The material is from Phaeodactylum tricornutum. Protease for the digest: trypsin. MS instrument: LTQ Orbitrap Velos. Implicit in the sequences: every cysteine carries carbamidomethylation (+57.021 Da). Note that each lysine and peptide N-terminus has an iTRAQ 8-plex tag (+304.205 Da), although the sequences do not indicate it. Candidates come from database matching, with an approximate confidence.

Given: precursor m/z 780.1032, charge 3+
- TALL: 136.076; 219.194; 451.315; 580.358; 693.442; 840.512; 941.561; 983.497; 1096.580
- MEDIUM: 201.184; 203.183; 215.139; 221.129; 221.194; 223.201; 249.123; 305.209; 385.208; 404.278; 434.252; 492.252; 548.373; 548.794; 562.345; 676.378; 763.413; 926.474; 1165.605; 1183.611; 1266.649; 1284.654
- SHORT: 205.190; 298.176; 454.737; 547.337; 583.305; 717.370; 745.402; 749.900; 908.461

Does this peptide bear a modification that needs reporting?
No modification to report.

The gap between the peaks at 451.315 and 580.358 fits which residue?
The gap is 129.043, which matches glutamate (E), residue mass 129.043.

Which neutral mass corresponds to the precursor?
M = (m/z − 1.00728) × 3 = 2337.288 Da.

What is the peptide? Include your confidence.
* ELESYGISTITFLEK: firm, 99%

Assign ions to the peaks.
451.315 is y(1) +K; 580.358 is y(2) +E; 693.442 is y(3) +L; 840.512 is y(4) +F; 941.561 is y(5) +T; 434.252 is b(1) +E; 547.337 is b(2) +L; 676.378 is b(3) +E; 763.413 is b(4) +S; 926.474 is b(5) +Y; 983.497 is b(6) +G; 1096.580 is b(7) +I; 1183.611 is b(8) +S; 1284.654 is b(9) +T; 562.345 is y(2)-H2O; 745.402 is b(4)-H2O; 908.461 is b(5)-H2O; 1165.605 is b(8)-H2O; 1266.649 is b(9)-H2O; 215.139 is int TI; 221.129 is int TF-CO; 249.123 is int TF; 136.076 is Imm-Y; 305.209 is cleaved tag

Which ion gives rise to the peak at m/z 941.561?
The ion y(5) accounts for m/z 941.561: the last 5 residues (TFLEK), charge 1+.

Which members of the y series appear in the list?
y1, y2, y3, y4 and y5.